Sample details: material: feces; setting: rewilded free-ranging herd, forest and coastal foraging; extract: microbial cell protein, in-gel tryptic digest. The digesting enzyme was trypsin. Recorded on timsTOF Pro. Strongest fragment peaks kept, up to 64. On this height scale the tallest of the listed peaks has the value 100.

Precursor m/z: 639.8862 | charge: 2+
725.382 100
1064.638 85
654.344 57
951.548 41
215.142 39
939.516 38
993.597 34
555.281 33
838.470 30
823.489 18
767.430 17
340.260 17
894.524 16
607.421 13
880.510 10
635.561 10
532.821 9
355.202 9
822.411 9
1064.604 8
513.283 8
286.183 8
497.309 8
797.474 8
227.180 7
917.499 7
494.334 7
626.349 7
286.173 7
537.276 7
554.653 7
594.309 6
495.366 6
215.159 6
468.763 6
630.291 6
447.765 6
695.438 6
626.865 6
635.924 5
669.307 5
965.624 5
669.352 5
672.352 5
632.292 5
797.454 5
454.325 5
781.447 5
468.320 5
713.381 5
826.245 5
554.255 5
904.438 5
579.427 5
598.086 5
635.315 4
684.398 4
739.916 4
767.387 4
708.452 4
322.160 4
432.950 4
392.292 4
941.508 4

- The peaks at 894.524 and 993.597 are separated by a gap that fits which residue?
  gap=99.073; residue=valine (V); residue mass=99.068

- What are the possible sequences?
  {"ILIPGISEAVAPV": "99%"}

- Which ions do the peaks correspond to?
  y2: 215.142
y3: 286.173
b3: 340.260
b5: 494.334
int(PGISEA): 555.281
a6: 579.427
b6: 607.421
y7-H2O: 654.344
y7: 672.352
y8-H2O: 767.430
b8: 823.489
b9: 894.524
y10: 939.516
b10: 993.597
b11: 1064.638

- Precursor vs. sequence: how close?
  The theoretical value, m/z 639.8870, yields a relative error of -1.3 ppm.

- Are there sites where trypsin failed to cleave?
  None.

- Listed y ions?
  y2, y3, y7 and y10.

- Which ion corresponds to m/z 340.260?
  The ion b3 accounts for m/z 340.260: the first 3 residues (ILI), charge 1+.